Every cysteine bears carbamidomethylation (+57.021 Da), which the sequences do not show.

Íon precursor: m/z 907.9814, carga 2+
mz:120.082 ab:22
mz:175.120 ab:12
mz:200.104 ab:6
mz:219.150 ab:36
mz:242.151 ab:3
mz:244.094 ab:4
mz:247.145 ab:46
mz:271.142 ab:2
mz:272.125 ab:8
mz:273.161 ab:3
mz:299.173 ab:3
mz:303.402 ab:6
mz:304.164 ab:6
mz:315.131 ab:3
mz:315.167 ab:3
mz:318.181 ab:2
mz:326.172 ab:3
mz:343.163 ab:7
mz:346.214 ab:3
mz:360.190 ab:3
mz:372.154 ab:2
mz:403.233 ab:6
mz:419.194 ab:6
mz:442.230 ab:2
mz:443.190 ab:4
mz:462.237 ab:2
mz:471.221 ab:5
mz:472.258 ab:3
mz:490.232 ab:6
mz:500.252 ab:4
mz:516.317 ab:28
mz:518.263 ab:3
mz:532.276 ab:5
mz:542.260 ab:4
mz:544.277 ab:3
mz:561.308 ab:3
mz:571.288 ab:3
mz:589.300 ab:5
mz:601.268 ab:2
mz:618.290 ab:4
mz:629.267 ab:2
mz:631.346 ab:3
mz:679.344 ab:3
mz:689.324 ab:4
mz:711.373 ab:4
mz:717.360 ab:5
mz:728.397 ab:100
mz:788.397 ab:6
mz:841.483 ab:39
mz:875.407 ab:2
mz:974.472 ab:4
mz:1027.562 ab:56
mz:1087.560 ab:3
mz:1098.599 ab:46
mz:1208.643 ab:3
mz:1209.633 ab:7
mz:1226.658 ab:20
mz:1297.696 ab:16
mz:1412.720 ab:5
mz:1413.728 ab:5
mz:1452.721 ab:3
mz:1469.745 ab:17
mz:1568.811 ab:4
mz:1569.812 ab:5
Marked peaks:
175.12  y1
304.16  y2
516.32  y4
631.35  y5
728.40  y6
841.48  y7
1027.56  y8
1098.60  y9
1226.66  y10
1297.70  y11
1469.75  y13
1568.81  y14
247.15  b2
346.21  b3
403.23  b4
518.26  b5
589.30  b6
717.36  b7
788.40  b8
974.47  b9
1087.56  b10
1412.72  b13
711.37  y6-NH3
1208.64  y10-H2O
1209.63  y10-NH3
1452.72  y13-NH3
500.25  b5-H2O
571.29  b6-H2O
219.15  a2
561.31  a6
200.10  internal AQ
244.09  internal GDA
271.14  internal AQA
272.13  internal VGD
315.13  internal DAQ
326.17  internal IPD
343.16  internal VGDA
372.15  internal GDAQ
419.19  internal FVGD
120.08  F immonium
1413.73  b13 M+1
1569.81  y14 M+1
Ranked matches:
1. VFVGDAQAWIPDLVER 0.99
PTMs: none
Formula: C84H127N21O24
Theoretical neutral mass: 1813.9363 Da
Backbone bonds with an ion: 14 of 15
Observed mass: 1813.948 Da

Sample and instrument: The biological source of the sample is Drosophila melanogaster. Protein cleavage by trypsin. Fragmentation = HCD.